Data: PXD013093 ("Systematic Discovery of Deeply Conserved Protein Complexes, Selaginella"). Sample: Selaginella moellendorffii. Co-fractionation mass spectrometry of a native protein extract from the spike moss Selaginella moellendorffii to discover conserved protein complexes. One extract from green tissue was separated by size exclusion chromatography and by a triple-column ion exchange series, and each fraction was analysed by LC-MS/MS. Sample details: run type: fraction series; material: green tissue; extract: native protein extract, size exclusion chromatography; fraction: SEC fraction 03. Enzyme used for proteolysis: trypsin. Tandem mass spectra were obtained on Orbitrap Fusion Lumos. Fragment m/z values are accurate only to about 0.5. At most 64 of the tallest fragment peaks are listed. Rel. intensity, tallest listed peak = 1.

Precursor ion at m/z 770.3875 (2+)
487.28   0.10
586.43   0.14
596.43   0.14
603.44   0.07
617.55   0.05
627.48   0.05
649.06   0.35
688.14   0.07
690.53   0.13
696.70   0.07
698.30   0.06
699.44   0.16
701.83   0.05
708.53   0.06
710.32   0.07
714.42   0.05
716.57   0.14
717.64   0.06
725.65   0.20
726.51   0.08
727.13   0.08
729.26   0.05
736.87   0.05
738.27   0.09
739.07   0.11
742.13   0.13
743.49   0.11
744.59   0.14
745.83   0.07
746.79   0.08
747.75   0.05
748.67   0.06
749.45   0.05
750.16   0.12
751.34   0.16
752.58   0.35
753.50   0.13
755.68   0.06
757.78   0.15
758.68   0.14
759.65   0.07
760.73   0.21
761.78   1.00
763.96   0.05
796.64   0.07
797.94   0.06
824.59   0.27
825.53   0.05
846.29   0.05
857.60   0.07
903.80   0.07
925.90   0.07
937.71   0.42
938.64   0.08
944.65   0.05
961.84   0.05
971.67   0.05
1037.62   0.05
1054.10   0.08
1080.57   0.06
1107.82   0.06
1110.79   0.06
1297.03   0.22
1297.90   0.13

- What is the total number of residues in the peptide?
  Residues: 13.

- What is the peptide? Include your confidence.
  QDPYVIVEYGTQK
Certainty: 0.99

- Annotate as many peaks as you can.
  596.43 = y5 | 725.65 = y6 | 824.59 = y7 | 937.71 = y8 | 649.06 = y11++ | 603.44 = b5 | 716.57 = b6 | 944.65 = b8 | 1107.82 = b9 | 708.53 = y6-NH3 | 487.28 = b4-NH3 | 586.43 = b5-NH3 | 699.44 = b6-NH3 | 761.78 = precursor-H2O++ | 717.64 = b6 iso1 | 726.51 = y6 iso1 | 825.53 = y7 iso1 | 938.64 = y8 iso1